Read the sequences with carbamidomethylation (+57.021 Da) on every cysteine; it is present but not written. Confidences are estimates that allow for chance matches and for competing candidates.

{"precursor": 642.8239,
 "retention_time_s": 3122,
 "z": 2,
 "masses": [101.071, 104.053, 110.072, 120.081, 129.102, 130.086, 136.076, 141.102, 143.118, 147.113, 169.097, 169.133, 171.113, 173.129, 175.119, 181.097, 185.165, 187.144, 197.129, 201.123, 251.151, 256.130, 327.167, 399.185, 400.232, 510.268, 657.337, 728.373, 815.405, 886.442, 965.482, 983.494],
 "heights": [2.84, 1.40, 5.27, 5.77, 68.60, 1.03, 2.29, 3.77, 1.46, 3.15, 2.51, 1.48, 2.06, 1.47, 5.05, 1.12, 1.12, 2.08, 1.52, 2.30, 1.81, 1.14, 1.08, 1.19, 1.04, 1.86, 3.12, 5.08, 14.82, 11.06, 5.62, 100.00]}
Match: [Acetyl]-MKPASAFTSFR (99%)
Calculated monoisotopic mass: 1283.6332 Da; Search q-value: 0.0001; Source protein: Dynactin subunit 6 (A0A3Q0KM93); Protein positions: 1-11; Protein's organism: Schistosoma mansoni; Neutral mass: 1283.633 Da; Order taken from the database: M1-K2, T8-F10
Marked peaks: y1 175.119, y4 510.268, y5 657.337, y6 728.373, y7 815.405, y8 886.442, y9 983.494, y9-H2O 965.482, internal PA-CO 141.102, internal PA 169.097, internal PAS 256.130, internal PASA 327.167, imm. M 104.053, imm. F 120.081

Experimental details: The sample analysed here came from Schistosoma mansoni. The proteins underwent trypsin digestion.